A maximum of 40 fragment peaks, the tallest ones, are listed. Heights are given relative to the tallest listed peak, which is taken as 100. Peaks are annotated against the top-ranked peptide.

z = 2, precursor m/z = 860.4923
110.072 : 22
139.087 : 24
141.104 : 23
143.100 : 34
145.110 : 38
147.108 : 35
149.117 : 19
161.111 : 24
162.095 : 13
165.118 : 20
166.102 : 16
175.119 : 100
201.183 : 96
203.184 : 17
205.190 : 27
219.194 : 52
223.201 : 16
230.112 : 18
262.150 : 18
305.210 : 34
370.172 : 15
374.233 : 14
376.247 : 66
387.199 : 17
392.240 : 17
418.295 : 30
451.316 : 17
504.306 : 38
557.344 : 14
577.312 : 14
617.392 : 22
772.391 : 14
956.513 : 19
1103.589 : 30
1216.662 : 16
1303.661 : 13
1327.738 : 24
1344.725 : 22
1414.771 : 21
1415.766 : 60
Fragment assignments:
y1: 175.119
b1: 376.247
b2: 504.306
intact tag: 305.210
y10: 1103.589
y12: 1344.725
b3: 617.392
y9: 956.513
y3: 387.199
y11: 1216.662
y3-NH3: 370.172
y7: 772.391
Candidates:
  (itraq8)-AQLFALTGVQPDR (strong, 90%)
Modified residues: an iTRAQ 8-plex tag on the N-terminus; Calculated mass: 1718.9622 Da; Error: +4.5 ppm; Explained intensity: 35%; Backbone bonds with an ion: 7 of 12; Precursor neutral mass: 1718.970 Da; Residues whose order the peaks leave open: A5-L6, T7-Q10, P11-D12

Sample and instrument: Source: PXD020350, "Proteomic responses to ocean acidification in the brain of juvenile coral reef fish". The specimen is from Acanthochromis polyacanthus. Sample details: material: whole brain; time: juvenile, 5 weeks old; extract: protein, tryptic peptides, SCX fractionated; mixed channels: control and elevated CO2 (short-term, long-term, inter-generational) for sensitive and tolerant parental phenotypes. Proteins were proteolysed with trypsin. Mass spectrometer used: Q Exactive HF.